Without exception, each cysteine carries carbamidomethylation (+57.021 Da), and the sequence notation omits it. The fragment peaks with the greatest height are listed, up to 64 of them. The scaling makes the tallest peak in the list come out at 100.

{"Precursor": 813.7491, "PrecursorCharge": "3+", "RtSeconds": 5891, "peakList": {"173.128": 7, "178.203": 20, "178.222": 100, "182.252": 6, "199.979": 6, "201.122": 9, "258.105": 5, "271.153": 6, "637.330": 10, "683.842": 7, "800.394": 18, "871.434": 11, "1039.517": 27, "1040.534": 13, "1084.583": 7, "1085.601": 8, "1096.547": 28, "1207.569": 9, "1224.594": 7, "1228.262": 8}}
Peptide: SLAK(gg)TIVADAMQGPAAYSDLFR
Estimated probability: 90%
Elemental formula: C107H171N29O34S; Share of listed intensity explained: 42%; Bond coverage: 8 of 21; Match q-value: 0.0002; Organism: Homo sapiens; Measured neutral mass: 2438.225 Da
Peak assignments: a2 173.128; b2 201.122; y5 637.330; y6 800.394; y7 871.434; y9 1039.517; b10 1084.583; y10 1096.547; y11-NH3 1207.569; y11 1224.594

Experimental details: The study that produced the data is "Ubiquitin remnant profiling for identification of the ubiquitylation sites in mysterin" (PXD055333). The origin of the sample is Homo sapiens. Conditions of this sample: strain: HEK293T; material: cells; genotype: mysterin RING finger and RZ finger mutant (H4014N/H4509A) overexpression; extract: K-ε-GG ubiquitin remnant peptide enrichment. The protein sample was treated with trypsin for digestion. Instrument: Orbitrap Fusion Lumos, HCD.